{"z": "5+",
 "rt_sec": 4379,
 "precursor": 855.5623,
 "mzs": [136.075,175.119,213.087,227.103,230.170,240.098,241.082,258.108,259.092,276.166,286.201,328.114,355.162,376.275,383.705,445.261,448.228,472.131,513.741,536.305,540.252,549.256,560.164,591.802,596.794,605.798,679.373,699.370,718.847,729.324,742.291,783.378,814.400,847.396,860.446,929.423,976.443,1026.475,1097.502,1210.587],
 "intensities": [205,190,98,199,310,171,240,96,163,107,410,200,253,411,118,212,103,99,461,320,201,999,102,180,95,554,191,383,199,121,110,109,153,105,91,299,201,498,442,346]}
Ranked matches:
1. [TMT6plex]-GSAPHSESDLPEQEEEILGS[Phospho]DDDEQEDPN[Deamidated]DYC[Carbamidomethyl]K[TMT6plex] [0.90]
Mods: a TMT 6/10/11-plex tag on the N-terminus, phosphorylation on S20, deamidation on N29, carbamidomethylation on C32 and a TMT 6/10/11-plex tag on K33
Elemental formula: C167[13C]8H264N41[15N]2O77PS
Calculated mass: 4272.7732 Da
Bond coverage: 15 of 32
Protein match: SRSF protein kinase 1 (SRPK1, Q96SB4)
Location: 32-64
Species: Homo sapiens
Measured neutral mass: 4272.775 Da
Order not fixed by the main ion series: G1-A3, P4-H5, S8-D9, P11-E12, Q13-E14, I17-D27
Matched peaks: 136.075 (Imm-Y), 213.087 (internal DP), 227.103 (internal PE), 230.170 (whole tag), 240.098 (internal EQ-H2O), 241.082 (internal EE-H2O), 258.108 (internal EQ), 259.092 (internal EE), 328.114 (internal DPN[Deamidated]), 355.162 (internal PEQ), 376.275 (y1), 383.705 (b6++), 445.261 (b3), 448.228 (b7++), 513.741 (y6++), 536.305 (y2), 540.252 (b9-H2O++), 549.256 (b9++), 596.794 (b10-H2O++), 605.798 (b10++), 679.373 (b5), 699.370 (y3), 718.847 (b12++), 742.291 (internal PEQEEE), 814.400 (y4), 847.396 (b14++), 929.423 (y5), 976.443 (b16++), 1026.475 (y6), 1097.502 (b9), 1210.587 (b10)

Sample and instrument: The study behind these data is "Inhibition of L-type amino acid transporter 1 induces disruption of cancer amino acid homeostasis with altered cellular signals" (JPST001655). Sample origin: Homo sapiens. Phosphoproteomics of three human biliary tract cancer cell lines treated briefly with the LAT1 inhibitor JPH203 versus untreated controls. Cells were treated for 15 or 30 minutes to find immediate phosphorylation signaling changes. Sample details: material: biliary tract cancer cells; strain: KKU-100; time: 15 min; extract: Fe(III)-IMAC phosphopeptide enrichment. Protease used: trypsin. Note that the instrument was Q Exactive.